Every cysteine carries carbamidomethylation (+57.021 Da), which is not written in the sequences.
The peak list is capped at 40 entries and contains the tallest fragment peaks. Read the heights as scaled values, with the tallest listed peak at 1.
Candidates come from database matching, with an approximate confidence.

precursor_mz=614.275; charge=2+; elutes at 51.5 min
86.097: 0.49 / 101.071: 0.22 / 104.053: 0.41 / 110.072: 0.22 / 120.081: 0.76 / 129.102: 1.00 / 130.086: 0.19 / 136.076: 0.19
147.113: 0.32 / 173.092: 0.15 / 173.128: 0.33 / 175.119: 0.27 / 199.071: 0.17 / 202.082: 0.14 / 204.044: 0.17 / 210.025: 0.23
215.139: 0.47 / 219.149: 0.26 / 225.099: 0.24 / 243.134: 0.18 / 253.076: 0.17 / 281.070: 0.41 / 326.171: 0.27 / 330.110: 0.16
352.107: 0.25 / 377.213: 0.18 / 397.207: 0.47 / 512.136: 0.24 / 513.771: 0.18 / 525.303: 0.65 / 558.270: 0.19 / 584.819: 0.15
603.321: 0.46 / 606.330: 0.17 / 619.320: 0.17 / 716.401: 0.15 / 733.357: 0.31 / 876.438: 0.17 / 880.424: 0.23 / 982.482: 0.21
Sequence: ESMFNNQTTR
P(correct): 99%
Modified residues: none
Elemental formula: C49H78N16O19S
Bonds covered: 5 of 9
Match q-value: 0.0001
Source protein: protein kinase C (NEMVEDRAFT_v1g93932, A7RUL8)
Protein positions: 364-373
Protein's organism: Nematostella vectensis
Neutral mass: 1226.535 Da
Order taken from the database: E1-M3, N6-Q7
Assignments: imm. Q at 101.07 | imm. M at 104.05 | imm. F at 120.08 | y1 at 175.12 | b2-H2O at 199.07 | b3-H2O at 330.11 | y3 at 377.21 | y5 at 619.32 | y6 at 733.36 | y7 at 880.42

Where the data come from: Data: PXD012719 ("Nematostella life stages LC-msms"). Taxon: Nematostella vectensis. Digested with trypsin. MS2 spectra: HCD, acquired on Q Exactive.